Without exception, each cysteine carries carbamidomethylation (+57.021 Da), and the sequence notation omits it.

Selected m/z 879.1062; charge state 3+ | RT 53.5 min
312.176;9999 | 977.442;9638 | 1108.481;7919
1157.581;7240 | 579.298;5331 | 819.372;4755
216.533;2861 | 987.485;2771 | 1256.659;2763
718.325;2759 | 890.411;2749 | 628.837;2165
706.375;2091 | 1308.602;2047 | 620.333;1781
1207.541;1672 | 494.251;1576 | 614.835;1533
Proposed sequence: RPYIVDDQLGVATVMSATGSFDHR [0.90]
Elemental formula: C114H179N33O37S
Share of listed intensity explained: 88%
Cleavages seen: 11 of 23
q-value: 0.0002
Matched peaks: 312.176: y2; 718.325: y6; 819.372: y7; 890.411: y8; 977.442: y9; 1108.481: y10; 1207.541: y11; 1308.602: y12; 987.485: b8; 494.251: b8 2+; 1157.581: b10; 579.298: b10 2+; 1256.659: b11; 628.837: b11 2+

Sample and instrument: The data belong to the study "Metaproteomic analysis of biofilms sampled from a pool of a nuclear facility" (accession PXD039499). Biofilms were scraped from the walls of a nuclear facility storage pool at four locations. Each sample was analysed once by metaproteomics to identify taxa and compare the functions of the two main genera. The sample: organism: biofilm bacterial community (Sphingomonas, Caulobacter, Acidovorax); material: biofilm scraped from pool wall; setting: storage pool for radioactive materials in a nuclear facility. Proteins were cut into peptides with trypsin. Instrument = Q Exactive HF.